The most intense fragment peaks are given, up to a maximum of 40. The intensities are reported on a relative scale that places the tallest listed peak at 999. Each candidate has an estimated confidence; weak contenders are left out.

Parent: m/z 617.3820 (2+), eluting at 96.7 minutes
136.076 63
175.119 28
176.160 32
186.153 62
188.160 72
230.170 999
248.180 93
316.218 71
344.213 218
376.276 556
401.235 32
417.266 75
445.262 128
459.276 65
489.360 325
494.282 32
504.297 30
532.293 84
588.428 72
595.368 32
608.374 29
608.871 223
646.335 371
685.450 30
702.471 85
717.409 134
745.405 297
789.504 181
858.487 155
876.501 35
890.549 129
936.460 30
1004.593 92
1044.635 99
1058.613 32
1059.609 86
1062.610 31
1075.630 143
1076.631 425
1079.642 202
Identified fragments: 376.276 = y1 +K[+229.1629], 489.360 = y2 +I, 588.428 = y3 +V, 702.471 = y4 +N, 789.504 = y5 +S, 890.549 = y6 +T, 344.213 = b1 +[+229.1629]-N, 445.262 = b2 +T, 532.293 = b3 +S, 646.335 = b4 +N, 745.405 = b5 +V, 858.487 = b6 +I, 685.450 = y4-17, 316.218 = a1, 417.266 = a2, 504.297 = a3, 717.409 = a5, 608.374 = p-18^2, 608.871 = p-17^2, 230.170 = cleaved tag
Peptide call: [+229.1629]-NTSNVIK[+229.1629]
Probability: 99%
Modified residues: a TMT 6/10/11-plex tag on the N-terminus and a TMT 6/10/11-plex tag on K7; Formula: C48[13C]8H98N12[15N]2O16; Error: +0.0 ppm; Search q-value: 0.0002; From protein: Fucose-1-phosphate guanylyltransferase (FPGT, O14772); Residues: 332-338; Taxon: Homo sapiens; Observed mass: 1232.749 Da; Residues the ladder does not order: none

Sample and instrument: Origin (species): Homo sapiens. Sample conditions: material: lung tissue; clinical group: never-smoker lung adenocarcinoma without EGFR or ALK alteration; extract: tryptic peptides, high-pH reversed-phase fraction, global proteome; fraction: 1. Digested with trypsin. Data were collected with HCD fragmentation on Q Exactive.